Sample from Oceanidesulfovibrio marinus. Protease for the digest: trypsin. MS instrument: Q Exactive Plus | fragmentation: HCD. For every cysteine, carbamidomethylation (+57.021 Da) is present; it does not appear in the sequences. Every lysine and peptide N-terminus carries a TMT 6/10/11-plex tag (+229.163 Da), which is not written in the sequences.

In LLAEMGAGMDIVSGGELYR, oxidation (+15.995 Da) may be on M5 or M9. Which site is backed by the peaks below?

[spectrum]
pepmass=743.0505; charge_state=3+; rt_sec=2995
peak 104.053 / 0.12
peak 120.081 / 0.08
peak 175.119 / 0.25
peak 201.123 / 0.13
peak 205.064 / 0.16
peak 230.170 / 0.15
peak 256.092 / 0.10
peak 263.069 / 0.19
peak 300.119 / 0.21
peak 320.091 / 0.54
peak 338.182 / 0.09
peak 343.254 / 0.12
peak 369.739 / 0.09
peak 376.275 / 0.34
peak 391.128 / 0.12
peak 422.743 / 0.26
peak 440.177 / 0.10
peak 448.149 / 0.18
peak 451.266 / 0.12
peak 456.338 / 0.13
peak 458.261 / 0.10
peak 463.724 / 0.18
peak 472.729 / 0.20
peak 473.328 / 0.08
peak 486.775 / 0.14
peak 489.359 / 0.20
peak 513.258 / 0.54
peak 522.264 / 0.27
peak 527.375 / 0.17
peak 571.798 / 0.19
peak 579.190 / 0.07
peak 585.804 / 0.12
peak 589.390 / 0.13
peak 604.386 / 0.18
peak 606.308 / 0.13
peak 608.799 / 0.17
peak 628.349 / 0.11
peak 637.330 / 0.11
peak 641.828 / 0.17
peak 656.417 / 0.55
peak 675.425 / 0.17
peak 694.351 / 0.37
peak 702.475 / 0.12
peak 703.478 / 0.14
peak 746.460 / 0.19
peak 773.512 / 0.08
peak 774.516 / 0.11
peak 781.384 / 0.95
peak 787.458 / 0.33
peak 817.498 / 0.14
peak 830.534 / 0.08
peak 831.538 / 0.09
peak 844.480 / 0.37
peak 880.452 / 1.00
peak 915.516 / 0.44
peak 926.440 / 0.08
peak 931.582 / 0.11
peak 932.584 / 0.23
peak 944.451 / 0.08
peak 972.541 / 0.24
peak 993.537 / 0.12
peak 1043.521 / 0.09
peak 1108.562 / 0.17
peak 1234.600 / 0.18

The peptide is LLAEMGAGM(ox)DIVSGGELYR; the site is M9. The site that agrees with b(5) at 787.458, b(6) at 844.480 and b(7) at 915.516 is M9 and not M5.

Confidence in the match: 99%
Peak identities: 175.119 [y(1)], 338.182 [y(2)], 451.266 [y(3)], 637.330 [y(5)], 694.351 [y(6)], 781.384 [y(7)], 880.452 [y(8)], 993.537 [y(9)], 1108.562 [y(10)], 343.254 [b(1)], 456.338 [b(2)], 527.375 [b(3)], 656.417 [b(4)], 787.458 [b(5)], 844.480 [b(6)], 915.516 [b(7)], 972.541 [b(8)], 1234.600 [b(10)], 205.064 [internal-GM(ox)], 263.069 [internal-M(ox)D], 320.091 [internal-GM(ox)D], 391.128 [internal-AGM(ox)D], 104.053 [M immonium], 230.170 [whole tag]